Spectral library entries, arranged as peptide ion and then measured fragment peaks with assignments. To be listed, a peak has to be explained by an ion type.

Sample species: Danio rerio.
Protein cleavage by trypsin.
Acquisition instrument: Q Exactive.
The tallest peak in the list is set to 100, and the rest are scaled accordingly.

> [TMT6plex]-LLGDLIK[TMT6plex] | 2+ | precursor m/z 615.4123
199.180 1 internal LI-28
227.175 1 internal LI
230.170 100 tag ion
286.139 11 internal LGD
315.259 31 a1
343.254 48 b1
376.276 48 y1
399.224 5 internal LGDL
428.344 3 a2
456.338 20 b2
489.360 16 y2
513.359 6 b3
602.444 33 y3
628.387 73 b4
713.475 3 a5
717.471 5 y4
741.471 21 b5
774.491 16 y5
826.560 3 a6
854.553 10 b6
887.576 16 y6
Certainty: confident, 99%

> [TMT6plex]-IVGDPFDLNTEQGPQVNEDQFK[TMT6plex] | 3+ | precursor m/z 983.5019
101.072 7 immonium Q
120.081 5 immonium F
226.119 19 internal PQ
228.135 4 internal LN
230.171 27 tag ion
283.141 5 internal QGP
315.260 5 a1
343.254 23 b1
360.156 14 internal DPF
376.275 21 y1
442.325 7 b2
499.341 4 b3
523.346 31 y2
614.372 100 b4
651.402 25 y3
711.425 4 b5
766.432 22 y4
858.493 11 b6
895.477 6 y5
973.519 56 b7
1009.514 33 y6
1086.602 13 b8
1108.583 6 y7
1333.704 6 y9
1390.719 6 y10
Certainty: confident, 99%